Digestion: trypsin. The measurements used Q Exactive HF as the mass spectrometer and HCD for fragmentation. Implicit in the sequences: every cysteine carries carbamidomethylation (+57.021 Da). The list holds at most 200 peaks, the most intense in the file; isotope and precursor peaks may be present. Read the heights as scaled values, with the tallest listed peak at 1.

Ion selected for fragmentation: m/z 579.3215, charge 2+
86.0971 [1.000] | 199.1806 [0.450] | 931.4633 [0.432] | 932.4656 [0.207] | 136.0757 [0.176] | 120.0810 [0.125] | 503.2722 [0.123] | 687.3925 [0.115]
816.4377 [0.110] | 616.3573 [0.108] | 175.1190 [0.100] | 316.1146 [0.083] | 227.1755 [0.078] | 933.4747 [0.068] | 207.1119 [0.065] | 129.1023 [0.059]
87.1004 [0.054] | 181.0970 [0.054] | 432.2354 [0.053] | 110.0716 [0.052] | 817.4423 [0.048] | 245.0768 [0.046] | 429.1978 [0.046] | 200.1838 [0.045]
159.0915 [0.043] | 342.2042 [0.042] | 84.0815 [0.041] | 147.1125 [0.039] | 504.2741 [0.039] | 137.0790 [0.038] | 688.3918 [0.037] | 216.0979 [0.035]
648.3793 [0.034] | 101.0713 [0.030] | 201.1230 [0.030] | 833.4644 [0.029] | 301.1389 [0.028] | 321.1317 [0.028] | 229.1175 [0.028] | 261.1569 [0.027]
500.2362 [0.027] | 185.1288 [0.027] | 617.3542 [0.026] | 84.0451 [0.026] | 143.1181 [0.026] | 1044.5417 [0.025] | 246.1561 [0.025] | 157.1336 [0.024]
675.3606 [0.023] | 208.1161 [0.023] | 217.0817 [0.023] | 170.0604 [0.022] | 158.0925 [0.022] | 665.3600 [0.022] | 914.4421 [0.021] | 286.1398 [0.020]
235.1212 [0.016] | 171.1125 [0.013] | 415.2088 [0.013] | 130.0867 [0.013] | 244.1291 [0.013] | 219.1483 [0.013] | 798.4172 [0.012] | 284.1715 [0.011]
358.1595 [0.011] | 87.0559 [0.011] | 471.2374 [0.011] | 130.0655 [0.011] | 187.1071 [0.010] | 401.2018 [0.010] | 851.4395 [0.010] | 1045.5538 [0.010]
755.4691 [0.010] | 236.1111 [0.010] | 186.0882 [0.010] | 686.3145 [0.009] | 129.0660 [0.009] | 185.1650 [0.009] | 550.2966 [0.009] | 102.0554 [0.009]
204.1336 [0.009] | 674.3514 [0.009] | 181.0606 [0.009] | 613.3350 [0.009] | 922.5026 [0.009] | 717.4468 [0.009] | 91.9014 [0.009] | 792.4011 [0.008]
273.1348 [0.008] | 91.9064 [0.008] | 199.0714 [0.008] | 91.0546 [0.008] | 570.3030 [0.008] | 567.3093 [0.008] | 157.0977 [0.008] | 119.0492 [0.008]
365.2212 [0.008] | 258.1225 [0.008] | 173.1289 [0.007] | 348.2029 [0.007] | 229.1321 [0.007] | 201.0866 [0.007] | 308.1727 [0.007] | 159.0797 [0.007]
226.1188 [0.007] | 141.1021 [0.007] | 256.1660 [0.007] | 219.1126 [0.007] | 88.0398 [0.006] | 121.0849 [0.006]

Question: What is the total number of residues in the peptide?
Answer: Residues: 10.

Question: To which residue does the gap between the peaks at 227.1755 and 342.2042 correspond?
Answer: Gap: 115.0287 | Match: aspartate (D) | Residue mass: 115.0269

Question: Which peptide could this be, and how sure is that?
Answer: LIDEAIAWAR
Assignment confidence: 99%
Competing matches: none found

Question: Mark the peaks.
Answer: imm E-H2O 84.0451, imm L/I 86.0971, imm L/I isotope 87.1004, imm D 88.0398, imm E 102.0554, internal AI-CO 157.1336, y1-NH3 158.0925, imm W 159.0915, y1 175.1190, internal AI 185.1288, a2 199.1806, a2 isotope 200.1838, internal EA 201.0866, internal ID-CO 201.1230, internal DE-CO 217.0817, b2 227.1755, internal ID 229.1175, y2-NH3 229.1321, internal DE 245.0768, y2 246.1561, internal AIA 256.1660, internal AW 258.1225, internal DEA 316.1146, b3 342.2042, internal IDE 358.1595, y3-NH3 415.2088, internal IDEA 429.1978, y3 432.2354, y4 503.2722, y4 isotope 504.2741, y5 616.3573, y6 687.3925, y6 isotope 688.3918, y7 816.4377, y7 isotope 817.4423, y8-NH3 914.4421, y8 931.4633, y8 isotope 932.4656, y8 2nd isotope 933.4747, y9 1044.5417, y9 isotope 1045.5538

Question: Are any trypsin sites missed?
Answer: No.